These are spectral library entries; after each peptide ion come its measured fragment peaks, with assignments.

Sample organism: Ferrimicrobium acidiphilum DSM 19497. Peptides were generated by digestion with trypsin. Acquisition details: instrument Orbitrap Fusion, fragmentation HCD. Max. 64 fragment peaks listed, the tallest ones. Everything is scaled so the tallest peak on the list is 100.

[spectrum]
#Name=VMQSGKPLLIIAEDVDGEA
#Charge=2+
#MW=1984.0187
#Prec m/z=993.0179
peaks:
mz:173.3849 int:21; mz:173.4032 int:25; mz:193.0138 int:8; mz:281.4321 int:8; mz:359.1727 int:14 [b(3)]; mz:371.1678 int:12; mz:429.1972 int:13 [int IAED]; mz:433.9645 int:9; mz:470.2371 int:16; mz:516.1927 int:14
mz:530.2109 int:12; mz:534.3163 int:15 [b(10)++]; mz:587.2463 int:11; mz:590.8622 int:34 [b(11)++]; mz:626.3824 int:15 [b(12)++]; mz:631.3249 int:22 [b(6)]; mz:682.3193 int:10; mz:716.2715 int:23 [y(7)-H2O]; mz:734.2794 int:11 [y(7)]; mz:748.4171 int:24 [b(14)++]
mz:802.4320 int:12; mz:805.3353 int:11 [y(8)]; mz:883.5208 int:10; mz:915.5209 int:16; mz:918.4072 int:16 [y(9)]; mz:954.5478 int:36 [b(9)]; mz:1067.6288 int:100 [b(10)]; mz:1101.5861 int:44; mz:1172.6284 int:54; mz:1179.1721 int:12
mz:1180.7134 int:61 [b(11)]; mz:1251.7603 int:27 [b(12)]; mz:1285.7111 int:32; mz:1380.7988 int:18 [b(13)]; mz:1414.7410 int:13; mz:1495.8147 int:32 [b(14)]; mz:1496.8496 int:14; mz:1515.7977 int:43; mz:1594.8910 int:13 [b(15)]; mz:1615.8446 int:14
Est. probability: 0.99

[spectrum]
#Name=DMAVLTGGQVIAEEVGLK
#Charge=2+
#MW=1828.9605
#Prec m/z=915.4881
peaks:
mz:173.3859 int:67; mz:173.4048 int:52; mz:219.0819 int:11 [a(2)]; mz:228.4113 int:11; mz:229.1036 int:10; mz:247.0740 int:26 [b(2)]; mz:248.6613 int:10; mz:248.6911 int:11; mz:318.1124 int:66 [b(3)]; mz:400.9345 int:11
mz:417.1803 int:46 [b(4)]; mz:745.4073 int:23 [y(7)]; mz:858.4925 int:23 [y(8)]; mz:932.9415 int:14; mz:957.5647 int:20 [y(9)]; mz:1073.0273 int:18; mz:1085.6016 int:18; mz:1142.6274 int:21 [y(11)]; mz:1199.6680 int:83 [y(12)]; mz:1300.7124 int:100 [y(13)]
mz:1413.7975 int:49 [y(14)]
Est. probability: 0.99